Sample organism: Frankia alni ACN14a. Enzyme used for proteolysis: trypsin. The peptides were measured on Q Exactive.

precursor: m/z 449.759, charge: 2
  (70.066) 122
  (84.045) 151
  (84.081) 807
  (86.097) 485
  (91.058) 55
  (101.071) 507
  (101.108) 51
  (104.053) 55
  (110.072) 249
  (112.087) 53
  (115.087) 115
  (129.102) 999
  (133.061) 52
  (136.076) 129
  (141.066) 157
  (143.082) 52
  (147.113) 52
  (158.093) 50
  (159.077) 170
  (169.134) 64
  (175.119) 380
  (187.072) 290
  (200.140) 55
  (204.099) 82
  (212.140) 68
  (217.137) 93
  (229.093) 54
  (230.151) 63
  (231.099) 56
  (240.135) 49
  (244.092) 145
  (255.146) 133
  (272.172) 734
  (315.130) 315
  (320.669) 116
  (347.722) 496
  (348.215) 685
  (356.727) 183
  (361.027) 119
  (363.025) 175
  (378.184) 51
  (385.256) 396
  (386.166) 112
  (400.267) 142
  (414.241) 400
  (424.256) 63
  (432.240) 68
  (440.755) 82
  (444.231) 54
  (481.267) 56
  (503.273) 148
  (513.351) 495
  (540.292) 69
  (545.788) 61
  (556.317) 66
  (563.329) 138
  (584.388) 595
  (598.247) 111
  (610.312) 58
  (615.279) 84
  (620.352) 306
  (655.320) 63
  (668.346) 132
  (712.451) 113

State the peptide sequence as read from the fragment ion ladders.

Charge 2+ and m/z 449.759 put the neutral mass of the precursor at 897.503 Da.

Reading from the C-terminal end, the y series starts at water plus a proton (19.018):
y1 175.119: +156.101 = R
y2 272.172: +97.053 = P
y3 385.256: +113.084 = L/I
y4 513.351: +128.095 = K
y5 584.388: +71.037 = A
y6 712.451: +128.063 = Q
Between the last y ion and the whole peptide (MH+): 186.06 = maybe W, or A + D, or E + G; order not shown

Stepping through the b ions from the N-terminus, beginning from a proton (1.007):
b ion 187.072: +186.065 = maybe W, or A + D, or E + G; order not shown
b ion 315.130: +128.058 = Q
b ion 386.166: +71.036 = A

These singly charged ions give only part of the sequence: [186.065]QAKLPR. L = Leu or Ile.

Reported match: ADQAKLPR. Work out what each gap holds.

AD weighs 186.064, for the gap of 186.065.
Its calculated mass is 897.503 Da, and the precursor gives 897.503.

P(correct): 0.99
Interpreted peaks:
70.066	P immonium
84.045	Q-NH3 immonium
84.081	K-NH3 immonium
86.097	L/I immonium
101.071	Q immonium
101.108	K immonium
112.087	R-NH3 immonium
158.093	y1-NH3
159.077	a2
175.119	y1
187.072	b2
200.140	internal AK
244.092	internal DQ
255.146	y2-NH3
272.172	y2
315.130	b3
348.215	y6-NH3 2+
356.727	y6 2+
385.256	y3
386.166	b4
414.241	y7 2+
440.755	precursor-H2O 2+
513.351	y4
584.388	y5
712.451	y6